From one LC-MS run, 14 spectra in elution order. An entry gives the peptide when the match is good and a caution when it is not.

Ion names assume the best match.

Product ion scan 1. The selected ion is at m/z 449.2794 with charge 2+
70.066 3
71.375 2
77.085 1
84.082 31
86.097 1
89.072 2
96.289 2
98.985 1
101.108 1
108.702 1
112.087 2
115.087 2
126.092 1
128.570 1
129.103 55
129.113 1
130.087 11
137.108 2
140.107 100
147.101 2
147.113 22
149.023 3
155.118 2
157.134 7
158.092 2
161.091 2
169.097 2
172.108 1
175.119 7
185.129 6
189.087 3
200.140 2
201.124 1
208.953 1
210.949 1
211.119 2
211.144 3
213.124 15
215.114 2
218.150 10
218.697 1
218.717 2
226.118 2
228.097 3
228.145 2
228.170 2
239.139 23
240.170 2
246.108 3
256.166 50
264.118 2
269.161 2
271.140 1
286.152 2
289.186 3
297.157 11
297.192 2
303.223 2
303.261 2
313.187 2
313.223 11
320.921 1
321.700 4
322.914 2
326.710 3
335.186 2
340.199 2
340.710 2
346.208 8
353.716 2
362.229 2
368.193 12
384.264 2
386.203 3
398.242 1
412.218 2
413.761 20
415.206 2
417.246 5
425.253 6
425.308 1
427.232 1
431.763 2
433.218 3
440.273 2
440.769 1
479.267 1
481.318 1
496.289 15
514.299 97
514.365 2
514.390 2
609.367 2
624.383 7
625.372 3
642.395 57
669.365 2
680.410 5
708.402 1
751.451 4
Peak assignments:
70.066: imm. P
84.082: imm. K-NH3
101.108: imm. K
129.103: y1-H2O
130.087: y1-NH3
147.113: y1
169.097: PA internal
200.140: y2-H2O
201.124: y2-NH3
218.150: y2
226.118: PAG internal
228.170: a2
239.139: b2-NH3
256.166: b2
271.140: AGAA internal
289.186: y3
297.157: PAGA internal
297.192: KPA internal
313.187: y7-NH3^2
313.223: K(prop)K internal
321.700: y7^2
340.710: b7^2
346.208: y4
368.193: PAGAA internal
384.264: b3
413.761: y8^2
417.246: y5
440.273: precursor-H2O^2
440.769: precursor-NH3^2
481.318: b4
514.299: y6
609.367: b6
625.372: y7-NH3
642.395: y7
680.410: b7
751.451: b8
Assignment: AK(prop)KPAGAAK [good]
Formula: C40H72N12O11 | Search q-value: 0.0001 | Taxon: Homo sapiens

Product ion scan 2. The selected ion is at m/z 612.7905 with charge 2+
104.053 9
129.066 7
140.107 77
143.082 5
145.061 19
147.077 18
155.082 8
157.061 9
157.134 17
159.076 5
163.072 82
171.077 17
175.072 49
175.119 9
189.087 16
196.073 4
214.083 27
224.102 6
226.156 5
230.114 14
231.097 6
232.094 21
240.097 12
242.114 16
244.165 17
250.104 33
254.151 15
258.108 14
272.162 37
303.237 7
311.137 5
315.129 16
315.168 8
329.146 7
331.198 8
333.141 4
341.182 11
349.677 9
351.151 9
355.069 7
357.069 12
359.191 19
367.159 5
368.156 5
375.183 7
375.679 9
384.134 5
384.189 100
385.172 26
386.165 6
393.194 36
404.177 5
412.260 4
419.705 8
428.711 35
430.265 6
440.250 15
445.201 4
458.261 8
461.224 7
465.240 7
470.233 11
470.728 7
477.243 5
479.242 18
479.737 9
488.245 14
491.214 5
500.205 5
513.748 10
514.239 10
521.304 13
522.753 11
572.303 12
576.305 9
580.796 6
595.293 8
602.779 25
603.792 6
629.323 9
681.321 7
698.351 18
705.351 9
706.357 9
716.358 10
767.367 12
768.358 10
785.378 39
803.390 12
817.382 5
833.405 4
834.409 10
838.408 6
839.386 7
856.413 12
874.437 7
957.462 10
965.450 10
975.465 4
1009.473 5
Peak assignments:
145.061: y2-H2O
147.077: SS-CO internal
157.061: SS-H2O internal
157.134: a1
159.076: SA internal
163.072: y2
171.077: TS-H2O internal
175.072: SS internal
189.087: TS internal
232.094: y3-H2O
244.165: a2
250.104: y3
254.151: b2-H2O
272.162: b2
315.168: b6^2
331.198: a3
333.141: y4-H2O
341.182: b3-H2O
349.677: b7-H2O^2
351.151: y4
359.191: b3
393.194: b8-H2O^2
404.177: y5-H2O
428.711: b9-H2O^2
430.265: a4
440.250: b4-H2O
458.261: b4
479.242: b10-H2O^2
488.245: b10^2
491.214: y6-H2O
522.753: b11-H2O^2
572.303: b5
603.792: precursor-H2O^2
629.323: b6
698.351: b7-H2O
716.358: b7
785.378: b8-H2O
803.390: b8
856.413: b9-H2O
874.437: b9
957.462: b10-H2O
975.465: b10
Assignment: K(prop)SSVNGSSATSSG [fair]; (prop)-KSSVNGSSATSSG [speculative]
Positional isomers that this scan does not fully resolve.
Taxon: Homo sapiens

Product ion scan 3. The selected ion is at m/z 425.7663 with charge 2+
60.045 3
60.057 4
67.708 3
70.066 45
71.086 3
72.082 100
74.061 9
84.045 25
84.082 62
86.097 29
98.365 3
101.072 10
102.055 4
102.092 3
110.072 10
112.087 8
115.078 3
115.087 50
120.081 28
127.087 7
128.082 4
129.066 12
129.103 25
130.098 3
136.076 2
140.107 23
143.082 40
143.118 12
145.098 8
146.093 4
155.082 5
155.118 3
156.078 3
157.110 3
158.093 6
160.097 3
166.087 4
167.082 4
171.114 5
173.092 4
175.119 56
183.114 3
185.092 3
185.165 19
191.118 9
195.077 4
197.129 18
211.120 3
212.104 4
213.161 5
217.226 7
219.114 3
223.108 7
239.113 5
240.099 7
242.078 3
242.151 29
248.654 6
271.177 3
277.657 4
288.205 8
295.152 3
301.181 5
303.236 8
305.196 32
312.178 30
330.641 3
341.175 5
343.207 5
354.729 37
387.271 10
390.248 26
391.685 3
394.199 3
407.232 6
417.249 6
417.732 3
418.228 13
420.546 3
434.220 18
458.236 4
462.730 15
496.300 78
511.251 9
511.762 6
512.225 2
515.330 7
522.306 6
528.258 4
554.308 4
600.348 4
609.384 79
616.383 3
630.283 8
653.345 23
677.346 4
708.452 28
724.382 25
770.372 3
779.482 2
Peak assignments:
72.082: imm. V
86.097: imm. L/I
110.072: imm. H
112.087: imm. R-NH3
115.087: a2
143.082: b2
143.118: AV-CO internal
157.110: y1-H2O
158.093: y1-NH3
171.114: AV internal
175.119: y1
185.165: VI-CO internal
213.161: VI internal
242.151: b3
295.152: y2-NH3
305.196: y4^2
312.178: y2
354.729: y5^2
390.248: y6^2
496.300: y3
609.384: y4
708.452: y5
Assignment: AAVIK(prop)HR [good]
Formula: C38H67N13O9 | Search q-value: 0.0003 | Taxon: Homo sapiens

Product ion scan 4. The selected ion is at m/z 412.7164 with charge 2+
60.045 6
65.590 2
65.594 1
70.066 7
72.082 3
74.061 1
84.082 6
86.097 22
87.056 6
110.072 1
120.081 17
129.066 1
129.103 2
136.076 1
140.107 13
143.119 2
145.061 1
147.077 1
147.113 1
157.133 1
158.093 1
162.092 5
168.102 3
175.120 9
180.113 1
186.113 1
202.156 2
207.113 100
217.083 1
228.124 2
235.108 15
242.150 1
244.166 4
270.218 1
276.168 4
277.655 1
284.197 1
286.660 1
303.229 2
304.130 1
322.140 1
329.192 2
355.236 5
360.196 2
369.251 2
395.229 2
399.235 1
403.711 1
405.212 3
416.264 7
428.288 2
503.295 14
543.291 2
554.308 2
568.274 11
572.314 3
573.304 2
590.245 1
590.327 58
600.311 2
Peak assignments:
60.045: a1
120.081: imm. F
145.061: SG internal
158.093: y1-NH3
175.120: y1
207.113: a2
235.108: b2
242.150: GK(prop) internal
286.660: y5-H2O^2
304.130: b3-H2O
322.140: b3
360.196: y6-H2O^2
399.235: y3-NH3
403.711: precursor-H2O^2
416.264: y3
503.295: y4
572.314: y5-H2O
573.304: y5-NH3
590.327: y5
Assignment: SFSSGK(prop)R [good]
Formula: C35H57N11O12 | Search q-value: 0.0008 | Taxon: Homo sapiens

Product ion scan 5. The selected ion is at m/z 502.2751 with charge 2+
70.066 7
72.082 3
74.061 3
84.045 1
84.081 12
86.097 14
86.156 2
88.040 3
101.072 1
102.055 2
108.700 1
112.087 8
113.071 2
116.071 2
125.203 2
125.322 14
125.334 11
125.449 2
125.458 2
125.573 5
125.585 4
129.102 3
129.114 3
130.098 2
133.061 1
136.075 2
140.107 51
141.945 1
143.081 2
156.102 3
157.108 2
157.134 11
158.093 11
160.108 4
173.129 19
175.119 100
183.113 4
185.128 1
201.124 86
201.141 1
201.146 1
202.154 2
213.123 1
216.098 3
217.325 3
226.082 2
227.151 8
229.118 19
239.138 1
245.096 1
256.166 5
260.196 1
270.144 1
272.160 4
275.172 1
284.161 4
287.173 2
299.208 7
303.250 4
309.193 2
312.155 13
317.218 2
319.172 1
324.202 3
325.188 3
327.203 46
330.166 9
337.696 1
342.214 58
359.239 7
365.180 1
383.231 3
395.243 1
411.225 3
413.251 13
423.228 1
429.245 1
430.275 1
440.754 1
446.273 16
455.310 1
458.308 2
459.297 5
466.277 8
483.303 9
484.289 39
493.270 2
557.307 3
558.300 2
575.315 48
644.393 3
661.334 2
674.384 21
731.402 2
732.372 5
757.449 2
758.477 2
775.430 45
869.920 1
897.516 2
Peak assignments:
72.082: imm. V
74.061: imm. T
84.045: imm. E-H2O
86.097: imm. L/I
88.040: a1
102.055: imm. E
112.087: imm. R-NH3
129.114: imm. R
157.108: y1-H2O
158.093: y1-NH3
175.119: y1
201.124: a2
229.118: b2
272.160: SK(prop) internal
312.155: b3-H2O
330.166: b3
337.696: y5^2
342.214: y2-NH3
359.239: y2
411.225: b4-H2O
429.245: y3-NH3
446.273: y3
493.270: precursor-H2O^2
557.307: y4-H2O
575.315: y4
674.384: y5
775.430: y6
Assignment: DITVESK(prop)R [good]
Formula: C42H74N12O16 | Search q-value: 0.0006 | Taxon: Homo sapiens

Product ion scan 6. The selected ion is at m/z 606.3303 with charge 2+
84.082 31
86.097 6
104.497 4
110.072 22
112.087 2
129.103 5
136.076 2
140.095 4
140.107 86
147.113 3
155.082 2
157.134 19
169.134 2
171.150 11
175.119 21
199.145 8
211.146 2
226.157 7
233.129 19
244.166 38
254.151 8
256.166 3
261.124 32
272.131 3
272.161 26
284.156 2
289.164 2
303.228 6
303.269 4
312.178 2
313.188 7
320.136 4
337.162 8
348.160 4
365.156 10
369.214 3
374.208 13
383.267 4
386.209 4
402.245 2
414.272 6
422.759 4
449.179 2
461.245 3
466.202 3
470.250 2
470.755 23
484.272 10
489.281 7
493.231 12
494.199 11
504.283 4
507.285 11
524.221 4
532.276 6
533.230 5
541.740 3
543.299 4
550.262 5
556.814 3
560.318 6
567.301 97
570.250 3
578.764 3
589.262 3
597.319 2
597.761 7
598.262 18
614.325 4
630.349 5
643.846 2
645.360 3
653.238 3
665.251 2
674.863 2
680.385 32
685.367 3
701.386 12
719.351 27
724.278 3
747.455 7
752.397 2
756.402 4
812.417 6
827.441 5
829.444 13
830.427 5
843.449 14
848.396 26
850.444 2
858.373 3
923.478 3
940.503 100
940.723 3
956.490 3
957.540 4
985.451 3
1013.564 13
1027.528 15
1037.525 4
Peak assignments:
86.097: imm. L/I
110.072: imm. H
112.087: imm. R-NH3
136.076: imm. Y
157.134: a1
175.119: y1
211.146: LP internal
233.129: PY-CO internal
244.166: a2
254.151: b2-H2O
261.124: PY internal
272.161: b2
284.156: y5^2
312.178: y2
369.214: b3
374.208: PYL internal
470.250: y4
470.755: y8^2
504.283: a4
532.276: b4
567.301: y5
645.360: b5
680.385: y6
812.417: b7-NH3
829.444: b7
843.449: y7
923.478: y8-NH3
940.503: y8
1027.528: y9
Assignment: K(prop)SPYLPSAHR [good]
Formula: C55H86N16O15 | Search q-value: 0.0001

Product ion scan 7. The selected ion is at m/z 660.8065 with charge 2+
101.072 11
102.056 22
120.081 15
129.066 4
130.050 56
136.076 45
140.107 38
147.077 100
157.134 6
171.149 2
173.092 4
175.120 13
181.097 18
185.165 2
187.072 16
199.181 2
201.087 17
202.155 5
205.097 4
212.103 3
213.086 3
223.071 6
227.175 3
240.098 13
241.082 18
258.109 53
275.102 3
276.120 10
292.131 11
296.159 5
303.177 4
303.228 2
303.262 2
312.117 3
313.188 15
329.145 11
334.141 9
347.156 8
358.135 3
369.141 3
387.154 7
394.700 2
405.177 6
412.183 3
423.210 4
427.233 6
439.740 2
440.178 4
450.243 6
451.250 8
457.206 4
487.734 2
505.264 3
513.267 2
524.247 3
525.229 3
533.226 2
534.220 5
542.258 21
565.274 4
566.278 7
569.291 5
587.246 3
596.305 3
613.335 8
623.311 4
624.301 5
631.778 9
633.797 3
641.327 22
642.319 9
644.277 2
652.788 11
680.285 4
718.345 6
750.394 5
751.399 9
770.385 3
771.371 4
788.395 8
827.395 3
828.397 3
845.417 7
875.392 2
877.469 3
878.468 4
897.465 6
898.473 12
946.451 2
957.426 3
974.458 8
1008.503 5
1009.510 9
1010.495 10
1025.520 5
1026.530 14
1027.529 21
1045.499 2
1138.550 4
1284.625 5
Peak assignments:
101.072: imm. Q
102.056: imm. E
120.081: imm. F
129.066: y1-H2O
130.050: y1-NH3
147.077: y1
157.134: a1
173.092: EA-CO internal
187.072: GE internal
201.087: EA internal
205.097: FG internal
258.109: y2-H2O
276.120: y2
296.159: b2-NH3
313.188: b2
329.145: y3-H2O
334.141: FGE internal
347.156: y3
358.135: QND internal
387.154: GEAE internal
394.700: b6^2
405.177: FGEA internal
423.210: b7^2
427.233: b3
457.206: QNDV internal
487.734: b8^2
524.247: b4-H2O
525.229: b4-NH3
533.226: y5
542.258: b4
613.335: a5
623.311: b5-H2O
624.301: b5-NH3
641.327: b5
680.285: y6
770.385: b6-H2O
771.371: b6-NH3
788.395: b6
828.397: b7-NH3
845.417: b7
957.426: b8-NH3
974.458: b8
1045.499: b9
Assignment: K(prop)QNDVFGEAEQ [tentative]; (prop)-KQNDVFGEAEQ [speculative]
Positional isomers that this scan does not fully resolve.
Taxon: Homo sapiens

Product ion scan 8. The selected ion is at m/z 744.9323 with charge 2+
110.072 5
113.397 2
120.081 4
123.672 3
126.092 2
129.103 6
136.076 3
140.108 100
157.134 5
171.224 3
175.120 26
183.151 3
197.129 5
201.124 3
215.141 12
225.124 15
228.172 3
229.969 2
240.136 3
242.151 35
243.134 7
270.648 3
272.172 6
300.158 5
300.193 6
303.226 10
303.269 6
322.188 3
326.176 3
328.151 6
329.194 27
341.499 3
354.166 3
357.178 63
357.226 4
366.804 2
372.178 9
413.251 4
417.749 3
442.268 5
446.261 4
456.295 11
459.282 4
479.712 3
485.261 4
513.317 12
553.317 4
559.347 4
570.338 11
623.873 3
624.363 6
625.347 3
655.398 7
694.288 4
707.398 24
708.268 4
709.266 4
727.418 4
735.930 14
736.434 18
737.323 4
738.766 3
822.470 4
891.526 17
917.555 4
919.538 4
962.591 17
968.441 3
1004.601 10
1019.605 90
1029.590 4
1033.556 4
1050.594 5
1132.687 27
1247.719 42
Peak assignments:
110.072: imm. H
175.120: y1
215.141: a2
225.124: b2-H2O
243.134: b2
354.166: b3-H2O
372.178: b3
446.261: y6^2
456.295: y3
485.261: b4
553.317: y4-NH3
559.347: y8^2
570.338: y4
623.873: y9^2
707.398: y5
735.930: precursor-H2O^2
736.434: precursor-H2O^2 13C
891.526: y6
919.538: b7
1004.601: y7
Assignment: ELELLK(prop)HNPK(prop)R [good]
Formula: C67H113N19O19 | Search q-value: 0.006 | Taxon: Homo sapiens

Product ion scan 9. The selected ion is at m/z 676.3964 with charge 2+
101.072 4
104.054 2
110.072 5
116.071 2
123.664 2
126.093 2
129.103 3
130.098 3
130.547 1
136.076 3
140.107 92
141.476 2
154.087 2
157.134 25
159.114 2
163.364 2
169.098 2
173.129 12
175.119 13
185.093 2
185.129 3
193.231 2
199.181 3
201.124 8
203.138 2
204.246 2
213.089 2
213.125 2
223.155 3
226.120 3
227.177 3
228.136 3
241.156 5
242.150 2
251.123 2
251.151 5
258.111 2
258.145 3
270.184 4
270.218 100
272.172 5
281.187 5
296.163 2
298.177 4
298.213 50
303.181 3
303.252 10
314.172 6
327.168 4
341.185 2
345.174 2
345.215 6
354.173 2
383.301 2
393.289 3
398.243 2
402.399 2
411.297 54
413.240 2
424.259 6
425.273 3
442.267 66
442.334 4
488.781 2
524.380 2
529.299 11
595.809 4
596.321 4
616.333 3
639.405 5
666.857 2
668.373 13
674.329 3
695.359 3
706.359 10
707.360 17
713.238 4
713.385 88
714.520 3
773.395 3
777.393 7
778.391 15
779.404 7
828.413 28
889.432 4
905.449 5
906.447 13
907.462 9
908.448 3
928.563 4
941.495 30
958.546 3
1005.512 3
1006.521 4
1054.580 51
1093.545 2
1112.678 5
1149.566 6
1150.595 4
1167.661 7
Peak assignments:
129.103: y1-H2O
157.134: a1
185.093: PS internal
199.181: LL-CO internal
213.089: DP internal
227.177: LL internal
270.218: a2
281.187: b2-NH3
296.163: PPT internal
298.213: b2
345.215: y3
383.301: a3
393.289: b3-H2O
411.297: b3
424.259: y4-H2O
442.267: y4
524.380: b4
529.299: y5
616.333: y6
639.405: b5
713.385: y7
828.413: y8
941.495: y9
1054.580: y10
1167.661: y11
Assignment: K(prop)LLLDPSSPPTK [good]
Formula: C62H106N14O19 | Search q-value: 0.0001 | Taxon: Homo sapiens

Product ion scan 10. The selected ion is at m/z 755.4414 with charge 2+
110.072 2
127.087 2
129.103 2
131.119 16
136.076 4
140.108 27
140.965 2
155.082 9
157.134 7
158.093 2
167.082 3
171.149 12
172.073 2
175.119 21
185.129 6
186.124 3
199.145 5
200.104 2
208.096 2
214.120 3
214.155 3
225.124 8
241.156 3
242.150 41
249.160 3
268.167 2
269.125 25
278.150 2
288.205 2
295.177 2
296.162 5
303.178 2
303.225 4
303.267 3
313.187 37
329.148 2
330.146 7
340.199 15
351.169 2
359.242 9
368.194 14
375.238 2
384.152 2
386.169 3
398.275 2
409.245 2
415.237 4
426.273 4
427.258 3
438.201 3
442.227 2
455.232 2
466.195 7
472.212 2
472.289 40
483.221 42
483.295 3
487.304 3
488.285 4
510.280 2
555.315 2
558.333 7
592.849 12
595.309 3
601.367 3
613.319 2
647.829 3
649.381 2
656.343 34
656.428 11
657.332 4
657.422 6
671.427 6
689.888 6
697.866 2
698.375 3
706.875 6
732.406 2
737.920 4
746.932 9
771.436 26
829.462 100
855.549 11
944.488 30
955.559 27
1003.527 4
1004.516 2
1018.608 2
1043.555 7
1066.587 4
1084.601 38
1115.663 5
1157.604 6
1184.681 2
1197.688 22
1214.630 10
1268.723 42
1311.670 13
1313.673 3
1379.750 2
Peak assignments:
158.093: y1-NH3
175.119: y1
214.155: a2
225.124: b2-NH3
242.150: b2
288.205: y2
295.177: b3-H2O
296.162: b3-NH3
313.187: b3
375.238: y3
398.275: a4
409.245: b4-NH3
426.273: b4
427.258: LEK(prop) internal
472.289: y4
555.315: b5
613.319: EK(prop)DK(prop) internal
689.888: y11-H2O^2
771.436: y6
955.559: y7
1066.587: y8-H2O
1084.601: y8
1197.688: y9
1268.723: y10
1379.750: y11-NH3
Assignment: LQALEK(prop)DK(prop)PSLR [good]
Formula: C67H116N18O21 | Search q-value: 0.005 | Taxon: Homo sapiens

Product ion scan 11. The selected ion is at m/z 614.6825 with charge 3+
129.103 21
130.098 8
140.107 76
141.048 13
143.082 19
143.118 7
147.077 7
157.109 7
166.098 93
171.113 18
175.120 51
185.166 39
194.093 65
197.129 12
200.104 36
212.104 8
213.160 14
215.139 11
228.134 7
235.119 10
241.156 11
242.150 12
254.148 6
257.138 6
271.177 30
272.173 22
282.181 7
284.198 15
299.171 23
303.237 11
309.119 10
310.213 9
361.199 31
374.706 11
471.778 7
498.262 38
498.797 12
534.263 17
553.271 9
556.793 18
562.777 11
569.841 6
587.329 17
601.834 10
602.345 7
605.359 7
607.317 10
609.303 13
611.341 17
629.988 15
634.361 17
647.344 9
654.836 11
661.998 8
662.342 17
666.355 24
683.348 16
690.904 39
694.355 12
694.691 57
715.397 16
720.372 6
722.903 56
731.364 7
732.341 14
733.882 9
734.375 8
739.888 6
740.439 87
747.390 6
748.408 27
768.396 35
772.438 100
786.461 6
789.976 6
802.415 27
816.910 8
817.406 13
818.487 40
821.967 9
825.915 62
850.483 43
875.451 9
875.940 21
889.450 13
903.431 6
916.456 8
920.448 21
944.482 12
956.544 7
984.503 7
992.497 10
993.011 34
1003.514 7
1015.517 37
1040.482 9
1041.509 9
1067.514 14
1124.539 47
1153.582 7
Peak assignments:
143.082: b2
157.109: y1-H2O
175.120: y1
200.104: b3
271.177: a4
299.171: b4
471.778: y8^2
569.841: y10-CH4SO^2
601.834: y10^2
634.361: y11-CH4SO^2
666.355: y11^2
690.904: y12-CH4SO^2
722.903: y12^2
740.439: y13-CH4SO^2
772.438: y13^2
789.976: y14-CH4SO^2
818.487: y15-CH4SO^2
821.967: y14^2
850.483: y15^2
Assignment: AAGVVLEM(ox)IREGK(prop)IAGR [fair]

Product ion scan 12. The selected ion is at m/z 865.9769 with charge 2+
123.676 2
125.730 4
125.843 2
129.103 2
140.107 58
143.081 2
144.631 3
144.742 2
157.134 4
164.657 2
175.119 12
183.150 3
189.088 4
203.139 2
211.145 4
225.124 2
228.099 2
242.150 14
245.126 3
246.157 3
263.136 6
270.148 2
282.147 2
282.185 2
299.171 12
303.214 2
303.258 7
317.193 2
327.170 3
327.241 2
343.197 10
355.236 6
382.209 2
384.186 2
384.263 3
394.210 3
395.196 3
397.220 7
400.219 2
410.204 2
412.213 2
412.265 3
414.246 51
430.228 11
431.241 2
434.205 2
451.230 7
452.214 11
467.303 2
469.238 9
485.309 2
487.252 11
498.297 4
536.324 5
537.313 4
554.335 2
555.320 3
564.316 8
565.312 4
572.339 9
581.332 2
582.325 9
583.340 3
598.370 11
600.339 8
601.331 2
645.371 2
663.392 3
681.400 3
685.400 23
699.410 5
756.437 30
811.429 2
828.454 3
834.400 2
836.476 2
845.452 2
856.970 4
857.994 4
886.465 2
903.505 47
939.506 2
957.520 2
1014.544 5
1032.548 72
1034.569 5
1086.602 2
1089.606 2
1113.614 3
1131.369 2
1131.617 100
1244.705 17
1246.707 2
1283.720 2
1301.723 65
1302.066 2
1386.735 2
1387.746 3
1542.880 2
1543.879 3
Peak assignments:
143.081: AA internal
175.119: y1
189.088: b2
228.099: b3-H2O
242.150: GK(prop) internal
246.157: y2
299.171: GK(prop)G internal
317.193: y3
343.197: TGK(prop) internal
355.236: K(prop)GI internal
397.220: y4-NH3
400.219: TGK(prop)G internal
414.246: y4
430.228: b4
469.238: b5-H2O
487.252: b5
572.339: a6
582.325: b6-H2O
598.370: y5
600.339: b6
681.400: b7-H2O
685.400: y6
699.410: b7
756.437: y7
811.429: b8-NH3
828.454: b8
856.970: precursor-H2O^2
903.505: y8
1014.544: y9-H2O
1032.548: y9
1113.614: y10-H2O
1131.617: y10
1244.705: y11
1283.720: y12-H2O
1301.723: y12
Assignment: STGK(prop)GIVEFASK(prop)PAAR [good]
Formula: C77H127N21O24 | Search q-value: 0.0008 | Taxon: Homo sapiens

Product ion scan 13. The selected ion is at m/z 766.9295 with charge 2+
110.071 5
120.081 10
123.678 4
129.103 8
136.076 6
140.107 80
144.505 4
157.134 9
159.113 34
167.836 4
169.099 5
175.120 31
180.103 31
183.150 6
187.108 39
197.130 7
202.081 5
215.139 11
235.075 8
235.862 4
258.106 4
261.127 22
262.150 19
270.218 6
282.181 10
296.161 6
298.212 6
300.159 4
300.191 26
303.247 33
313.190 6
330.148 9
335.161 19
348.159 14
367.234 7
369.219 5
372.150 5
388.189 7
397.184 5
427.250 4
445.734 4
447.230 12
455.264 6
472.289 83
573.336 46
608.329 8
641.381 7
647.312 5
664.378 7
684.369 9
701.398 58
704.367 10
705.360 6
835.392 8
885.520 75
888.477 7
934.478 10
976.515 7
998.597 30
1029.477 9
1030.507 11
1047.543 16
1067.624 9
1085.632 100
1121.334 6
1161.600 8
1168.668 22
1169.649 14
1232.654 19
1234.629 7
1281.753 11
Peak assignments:
159.113: a2
169.099: b2-H2O
175.120: y1
187.108: b2
235.075: M(ox)S internal
261.127: LM(ox) internal
262.150: y2
270.218: LK(prop)-CO internal
282.181: b3-H2O
298.212: LK(prop) internal
300.191: b3
313.190: K(prop)Q internal
330.148: LM(ox)S-H2O internal
348.159: LM(ox)S internal
447.230: b4
455.264: y4-NH3
472.289: y4
573.336: y5
608.329: y10-NH3^2
664.378: y11-H2O^2
684.369: y6-NH3
701.398: y6
885.520: y7
998.597: y8
1067.624: y9-H2O
1085.632: y9
1168.668: y10-CH4SO
1232.654: y10
1281.753: y11-CH4SO
Assignment: SVLM(ox)SLK(prop)QTPLSR with an M+1 precursor [good]
Formula: C66H118N18O21S | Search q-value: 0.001 | Taxon: Homo sapiens

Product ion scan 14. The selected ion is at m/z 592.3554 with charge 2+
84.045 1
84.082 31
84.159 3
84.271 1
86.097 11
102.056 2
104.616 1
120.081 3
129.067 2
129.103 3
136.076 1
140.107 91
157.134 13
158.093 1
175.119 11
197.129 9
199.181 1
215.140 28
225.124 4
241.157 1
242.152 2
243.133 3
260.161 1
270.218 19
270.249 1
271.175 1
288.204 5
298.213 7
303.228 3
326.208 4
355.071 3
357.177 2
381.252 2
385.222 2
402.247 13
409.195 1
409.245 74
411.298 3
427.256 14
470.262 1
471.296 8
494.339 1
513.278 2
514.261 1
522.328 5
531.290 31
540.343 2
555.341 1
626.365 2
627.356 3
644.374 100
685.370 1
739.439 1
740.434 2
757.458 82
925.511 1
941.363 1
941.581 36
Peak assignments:
84.045: imm. E-H2O
86.097: imm. L/I
102.056: a1
158.093: y1-NH3
175.119: y1
215.140: a2
225.124: b2-H2O
243.133: b2
270.218: IK(prop)-CO internal
271.175: y2-NH3
288.204: y2
298.213: IK(prop) internal
357.177: LEN internal
385.222: y3-NH3
402.247: y3
409.245: b3-H2O
411.298: IK(prop)I internal
427.256: b3
470.262: ILEN internal
471.296: y7^2
513.278: y4-H2O
514.261: y4-NH3
522.328: b4-H2O
531.290: y4
540.343: b4
626.365: y5-H2O
644.374: y5
740.434: y6-NH3
757.458: y6
941.581: y7
Assignment: EIK(prop)ILENLR [good]
Formula: C53H94N14O16 | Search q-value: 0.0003

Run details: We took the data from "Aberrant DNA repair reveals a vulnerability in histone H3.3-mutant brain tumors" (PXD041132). The sample was sourced from Homo sapiens. The study asks how pediatric glioma histone H3.3 mutations (K27M, G34R, G34V) affect histone modifications alongside aberrant DNA repair. U2OS cells expressing SNAP-tagged wild-type or mutant H3.3 were extracted, and histone bands were profiled for post-translational modifications by label-free LC-MS/MS, with solvent blanks included. Experimental condition: strain: U2OS; material: cells (histone gel bands from total extract). The protease here was trypsin. Tandem mass spectra were obtained on Q Exactive HF by means of HCD fragmentation.